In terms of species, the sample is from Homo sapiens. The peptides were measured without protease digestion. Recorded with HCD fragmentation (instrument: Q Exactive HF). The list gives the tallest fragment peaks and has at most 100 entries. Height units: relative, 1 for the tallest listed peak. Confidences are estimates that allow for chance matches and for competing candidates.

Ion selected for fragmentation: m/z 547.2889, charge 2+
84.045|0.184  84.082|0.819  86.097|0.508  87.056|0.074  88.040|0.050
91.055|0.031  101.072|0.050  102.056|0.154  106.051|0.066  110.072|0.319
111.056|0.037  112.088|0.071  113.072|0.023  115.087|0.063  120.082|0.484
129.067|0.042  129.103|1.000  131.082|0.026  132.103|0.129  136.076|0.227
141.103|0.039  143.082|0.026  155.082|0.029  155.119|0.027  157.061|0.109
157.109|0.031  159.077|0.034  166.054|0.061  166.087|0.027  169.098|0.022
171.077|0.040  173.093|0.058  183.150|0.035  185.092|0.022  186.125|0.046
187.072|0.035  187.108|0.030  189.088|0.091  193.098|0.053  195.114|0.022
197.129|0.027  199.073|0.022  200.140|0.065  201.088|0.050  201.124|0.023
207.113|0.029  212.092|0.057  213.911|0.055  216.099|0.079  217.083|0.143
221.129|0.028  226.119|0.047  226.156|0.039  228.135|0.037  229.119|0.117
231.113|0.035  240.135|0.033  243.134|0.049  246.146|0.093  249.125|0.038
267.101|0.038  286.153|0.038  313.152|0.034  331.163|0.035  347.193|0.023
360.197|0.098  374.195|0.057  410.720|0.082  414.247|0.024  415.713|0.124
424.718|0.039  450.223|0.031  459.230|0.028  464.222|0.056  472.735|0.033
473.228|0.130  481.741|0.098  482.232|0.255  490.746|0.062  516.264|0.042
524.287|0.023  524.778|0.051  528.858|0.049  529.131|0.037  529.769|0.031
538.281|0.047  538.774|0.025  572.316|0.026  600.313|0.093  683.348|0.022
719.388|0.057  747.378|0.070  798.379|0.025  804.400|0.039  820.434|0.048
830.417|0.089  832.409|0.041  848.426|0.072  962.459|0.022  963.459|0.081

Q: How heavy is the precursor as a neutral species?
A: With 1.00728 as the proton mass, (m/z − 1.00728) × 2 = 1092.563 Da.

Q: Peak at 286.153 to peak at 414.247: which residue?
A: Spacing 128.094 -> lysine (K), residue mass 128.095.

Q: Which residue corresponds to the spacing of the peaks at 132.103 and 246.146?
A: Measured gap 114.043 versus residue mass 114.043: a match to asparagine (N).

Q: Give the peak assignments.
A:
84.05 immonium E-18
84.08 immonium K-17
86.10 immonium L/I
87.06 immonium N
102.06 immonium E
112.09 immonium R-17
120.08 immonium F
132.10 y1
228.14 y2-18
229.12 y2-17
246.15 y2
286.15 b2
347.19 y3
374.20 b6(2+)
414.25 b3
415.71 b7-18(2+)
424.72 b7(2+)
472.74 b8-18(2+)
473.23 b8-17(2+)
481.74 b8(2+)
538.28 precursor-18(2+)
538.77 precursor-17(2+)
572.32 a5
600.31 b5
719.39 a6
747.38 b6
820.43 a7
830.42 b7-18
848.43 b7

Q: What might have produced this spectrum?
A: REKGEFTNL
Reliability: 0.99
Close rivals: n/a

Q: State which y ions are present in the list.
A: y1, y2 and y3.